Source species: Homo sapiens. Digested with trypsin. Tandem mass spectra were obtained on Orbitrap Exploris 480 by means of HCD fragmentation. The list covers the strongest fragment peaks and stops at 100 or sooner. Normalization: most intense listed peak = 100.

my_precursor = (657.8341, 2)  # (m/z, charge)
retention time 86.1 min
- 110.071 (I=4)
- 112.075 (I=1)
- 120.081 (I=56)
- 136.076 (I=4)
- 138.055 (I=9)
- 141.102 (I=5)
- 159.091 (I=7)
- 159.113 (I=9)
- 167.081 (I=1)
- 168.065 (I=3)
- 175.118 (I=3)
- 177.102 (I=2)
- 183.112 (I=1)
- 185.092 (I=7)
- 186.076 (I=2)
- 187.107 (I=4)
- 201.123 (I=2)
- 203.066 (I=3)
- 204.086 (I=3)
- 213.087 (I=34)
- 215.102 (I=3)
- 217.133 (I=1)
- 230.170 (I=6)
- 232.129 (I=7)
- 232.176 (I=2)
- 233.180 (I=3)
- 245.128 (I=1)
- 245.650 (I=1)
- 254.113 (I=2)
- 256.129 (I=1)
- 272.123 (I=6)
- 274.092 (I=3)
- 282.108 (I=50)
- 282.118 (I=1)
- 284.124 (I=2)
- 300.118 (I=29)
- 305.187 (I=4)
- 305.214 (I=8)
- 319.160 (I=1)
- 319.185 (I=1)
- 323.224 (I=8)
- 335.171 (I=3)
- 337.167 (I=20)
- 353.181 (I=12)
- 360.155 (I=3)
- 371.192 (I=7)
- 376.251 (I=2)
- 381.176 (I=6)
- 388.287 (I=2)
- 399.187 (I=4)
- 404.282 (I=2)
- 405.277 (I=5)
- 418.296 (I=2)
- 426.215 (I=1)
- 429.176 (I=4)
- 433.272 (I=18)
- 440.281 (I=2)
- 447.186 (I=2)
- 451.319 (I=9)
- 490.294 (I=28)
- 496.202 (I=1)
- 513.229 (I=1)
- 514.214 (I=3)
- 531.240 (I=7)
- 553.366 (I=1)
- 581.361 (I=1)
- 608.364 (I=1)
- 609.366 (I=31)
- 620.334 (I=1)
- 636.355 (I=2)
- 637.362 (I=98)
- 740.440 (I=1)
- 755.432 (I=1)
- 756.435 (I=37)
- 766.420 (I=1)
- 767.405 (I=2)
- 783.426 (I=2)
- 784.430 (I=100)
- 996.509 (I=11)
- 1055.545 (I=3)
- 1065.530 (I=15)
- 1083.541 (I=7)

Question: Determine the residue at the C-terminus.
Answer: It is asparagine (N).

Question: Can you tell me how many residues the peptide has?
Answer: Its length is 9 residues.

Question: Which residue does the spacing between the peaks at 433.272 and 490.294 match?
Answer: Here the gap is 57.022, a match for glycine (G) with its residue mass of 57.021.

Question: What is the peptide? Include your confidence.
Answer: [TMTpro]-QGFFPDSVN
Confidence: 99%
Competing matches: none

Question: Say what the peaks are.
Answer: 784.430 b4; 637.362 b3; 120.081 Imm-F; 282.108 PDS-H2O internal; 756.435 a4; 213.087 PD internal; 609.366 a3; 300.118 PDS internal; 490.294 b2; 433.272 b1; 1065.530 b7-H2O; 996.509 b6; 159.113 SV-CO internal; 305.214 intact tag; 185.092 PD-CO internal; 232.129 y2; 1083.541 b7; 531.240 y5; 405.277 a1; 399.187 PDSV internal; 187.107 SV internal; 360.155 FPD internal; 514.214 y5-NH3; 203.066 DS internal; 215.102 y2-NH3; 1055.545 a7; 447.186 FPDS internal; 767.405 b4-NH3; 513.229 y5-H2O; 217.133 FP-CO internal; 245.128 FP internal; 766.420 b4-H2O; 620.334 b3-NH3; 319.160 y3

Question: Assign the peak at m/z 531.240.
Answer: m/z: 531.240 | Ion: y5 | Description: the last 5 residues (PDSVN), charge 1+

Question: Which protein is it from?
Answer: Apolipoprotein B-100 (APOB, P04114), residues 708 to 716.

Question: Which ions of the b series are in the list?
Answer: b1, b2, b3, b4, b6 and b7.